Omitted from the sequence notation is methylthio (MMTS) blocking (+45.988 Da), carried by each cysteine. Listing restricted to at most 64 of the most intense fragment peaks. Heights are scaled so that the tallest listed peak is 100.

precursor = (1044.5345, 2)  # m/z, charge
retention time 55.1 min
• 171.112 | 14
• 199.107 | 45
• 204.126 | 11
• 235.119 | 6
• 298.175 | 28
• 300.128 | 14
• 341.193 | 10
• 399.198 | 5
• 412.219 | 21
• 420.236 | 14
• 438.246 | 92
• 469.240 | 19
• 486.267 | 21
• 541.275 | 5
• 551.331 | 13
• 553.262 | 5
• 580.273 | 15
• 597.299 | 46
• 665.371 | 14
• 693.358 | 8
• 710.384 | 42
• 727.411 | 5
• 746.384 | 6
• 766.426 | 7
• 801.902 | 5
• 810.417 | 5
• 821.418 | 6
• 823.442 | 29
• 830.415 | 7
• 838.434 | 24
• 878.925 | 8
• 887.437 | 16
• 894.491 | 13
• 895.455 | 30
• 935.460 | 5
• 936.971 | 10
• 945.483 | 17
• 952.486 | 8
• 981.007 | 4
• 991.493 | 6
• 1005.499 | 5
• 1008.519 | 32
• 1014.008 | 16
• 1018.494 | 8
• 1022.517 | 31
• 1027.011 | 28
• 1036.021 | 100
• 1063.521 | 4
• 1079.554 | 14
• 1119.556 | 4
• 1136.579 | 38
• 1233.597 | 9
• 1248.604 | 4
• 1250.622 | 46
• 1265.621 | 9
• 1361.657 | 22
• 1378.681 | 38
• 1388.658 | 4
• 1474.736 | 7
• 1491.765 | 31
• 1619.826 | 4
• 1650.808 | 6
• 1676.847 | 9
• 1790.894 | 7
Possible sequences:
* (+26.02)-TAVNGQLQNGANAGTNLPHGK, 65%
Measured neutral mass: 2087.054 Da
Interpreted peaks: 1036.021 p-NH3++ | 438.246 y4+ | 1250.622 y13+ | 597.299 b6+ | 199.107 b2+ | 710.384 b7+ | 1378.681 y14+ | 1136.579 y12+ | 1008.519 y10+ | 1491.765 y15+ | 823.442 y8+ | 298.175 b3+ | 838.434 b8+ | 1361.657 y14-NH3+ | 412.219 b4+ | 469.240 b5+ | 945.483 y19++ | 887.437 y18-NH3++ | 580.273 b6-NH3+ | 1079.554 y11+ | 300.128 int. NGQ | 420.236 y4-H2O+ | 171.112 a2+ | 665.371 y6+ | 551.331 y5+ | 936.971 y19-NH3++ | 341.193 y3+ | 1676.847 y17+ | 1233.597 y13-NH3+ | 1265.621 b13+ | 693.358 b7-NH3+ | 952.486 b9+ | 766.426 y7+ | 1474.736 y15-NH3+ | 830.415 y17-NH3++ | 1790.894 y18+ | 746.384 y15++ | 991.493 b10-H2O+ | 821.418 b8-NH3+ | 235.119 int. PH | 1650.808 b17+ | 810.417 y16++ | 935.460 b9-NH3+ | 801.902 y16-NH3++ | 399.198 int. VNGQ | 1619.826 y16+ | 981.007 y20++ | 1119.556 y12-NH3+ | 1248.604 b13-NH3+ | 1063.521 b11-NH3+

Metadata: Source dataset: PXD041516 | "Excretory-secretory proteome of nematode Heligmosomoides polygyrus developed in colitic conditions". Organism: Heligmosomoides polygyrus bakeri. Sample conditions: material: excretory-secretory products; time: L4 stage (6 days post infection). The protein sample was treated with trypsin for digestion. Acquisition instrument: LTQ Orbitrap Elite.